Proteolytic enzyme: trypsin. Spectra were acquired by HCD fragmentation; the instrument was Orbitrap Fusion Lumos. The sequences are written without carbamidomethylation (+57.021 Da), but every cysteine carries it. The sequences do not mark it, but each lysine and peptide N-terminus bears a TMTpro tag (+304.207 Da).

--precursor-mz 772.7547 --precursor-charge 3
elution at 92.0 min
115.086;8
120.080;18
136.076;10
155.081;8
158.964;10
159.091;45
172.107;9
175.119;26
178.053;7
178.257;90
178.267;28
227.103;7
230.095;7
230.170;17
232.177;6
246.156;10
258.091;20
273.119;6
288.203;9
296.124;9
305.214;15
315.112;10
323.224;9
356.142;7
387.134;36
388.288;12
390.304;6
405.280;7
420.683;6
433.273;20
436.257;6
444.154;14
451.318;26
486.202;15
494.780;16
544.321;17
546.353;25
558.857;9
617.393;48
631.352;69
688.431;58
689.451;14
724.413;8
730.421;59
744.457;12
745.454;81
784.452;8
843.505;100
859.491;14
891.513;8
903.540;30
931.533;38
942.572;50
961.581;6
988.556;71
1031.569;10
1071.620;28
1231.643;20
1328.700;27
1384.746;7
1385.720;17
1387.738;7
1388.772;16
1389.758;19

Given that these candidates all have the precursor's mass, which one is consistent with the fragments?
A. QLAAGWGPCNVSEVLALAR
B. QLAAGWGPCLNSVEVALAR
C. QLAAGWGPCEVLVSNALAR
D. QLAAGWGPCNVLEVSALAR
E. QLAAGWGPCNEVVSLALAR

C, peptide QLAAGWGPCEVLVSNALAR. Matched b and y ion counts: 13 for A, 13 for B, 18 for C, 13 for D and 13 for E.

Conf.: 0.99
Fragment annotation: 155.081 (int. GP), 159.091 (W immonium), 175.119 (y1), 230.095 (int. PC-CO), 246.156 (y2), 258.091 (int. PC), 273.119 (int. SNA), 305.214 (whole tag), 315.112 (int. GPC), 387.134 (int. PCE), 405.280 (a1), 433.273 (b1), 444.154 (int. GPCE), 486.202 (int. PCEV), 544.321 (y5), 546.353 (b2), 617.393 (b3), 631.352 (y6), 688.431 (b4), 730.421 (y7), 745.454 (b5), 843.505 (y8), 903.540 (a6), 931.533 (b6), 942.572 (y9), 988.556 (b7), 1071.620 (y10), 1231.643 (y11), 1328.700 (y12), 1385.720 (y13)